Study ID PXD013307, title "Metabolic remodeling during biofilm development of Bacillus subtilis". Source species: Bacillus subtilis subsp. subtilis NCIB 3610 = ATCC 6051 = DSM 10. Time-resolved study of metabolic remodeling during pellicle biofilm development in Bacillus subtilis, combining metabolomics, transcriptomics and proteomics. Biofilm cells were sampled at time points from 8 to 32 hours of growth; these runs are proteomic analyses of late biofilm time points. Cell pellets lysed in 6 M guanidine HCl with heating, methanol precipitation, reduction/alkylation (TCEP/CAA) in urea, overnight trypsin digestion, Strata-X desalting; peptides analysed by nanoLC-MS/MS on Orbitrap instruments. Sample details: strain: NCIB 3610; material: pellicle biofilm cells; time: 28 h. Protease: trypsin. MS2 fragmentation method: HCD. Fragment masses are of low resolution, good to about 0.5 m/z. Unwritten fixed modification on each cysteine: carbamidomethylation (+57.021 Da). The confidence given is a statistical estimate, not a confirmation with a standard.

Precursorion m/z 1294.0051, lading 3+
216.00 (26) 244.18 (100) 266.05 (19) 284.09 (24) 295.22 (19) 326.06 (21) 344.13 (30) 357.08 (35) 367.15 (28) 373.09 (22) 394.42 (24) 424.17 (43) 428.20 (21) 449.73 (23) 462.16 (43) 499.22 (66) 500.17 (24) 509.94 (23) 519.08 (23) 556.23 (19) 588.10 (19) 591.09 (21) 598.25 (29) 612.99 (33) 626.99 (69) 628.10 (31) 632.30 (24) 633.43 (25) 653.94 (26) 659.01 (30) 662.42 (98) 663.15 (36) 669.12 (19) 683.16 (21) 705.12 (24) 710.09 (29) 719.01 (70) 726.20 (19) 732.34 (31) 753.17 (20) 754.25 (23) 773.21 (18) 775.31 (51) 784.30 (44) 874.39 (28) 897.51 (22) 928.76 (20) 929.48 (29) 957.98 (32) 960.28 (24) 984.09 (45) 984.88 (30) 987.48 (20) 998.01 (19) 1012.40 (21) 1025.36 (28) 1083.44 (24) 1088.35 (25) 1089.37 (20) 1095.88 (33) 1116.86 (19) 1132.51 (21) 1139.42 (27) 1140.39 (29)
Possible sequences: {"GIVWCASHNNLALLMSQAGPSVTIEPVSYWVAALPK": "fairly high, 90%"}
Mods: only the fixed ones | Formula: C177H275N45O49S2 | Explained intensity: 39% | Bond coverage: 14 of 35 | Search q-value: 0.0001 | Source protein: Zinc chaperone YciC (yciC, P94400)
Annotation: 244.18 = y2+ | 357.08 = y3+ | 428.20 = y4+ | 499.22 = y5+ | 500.17 = y5+ 13C | 598.25 = y6+ | 626.99 = b11++ | 662.42 = b12++ | 719.01 = b13++ | 775.31 = b14++ | 784.30 = y7+ | 957.98 = y18++ | 984.09 = b18++ | 1012.40 = b19++ | 1025.36 = b9+ | 1139.42 = b10+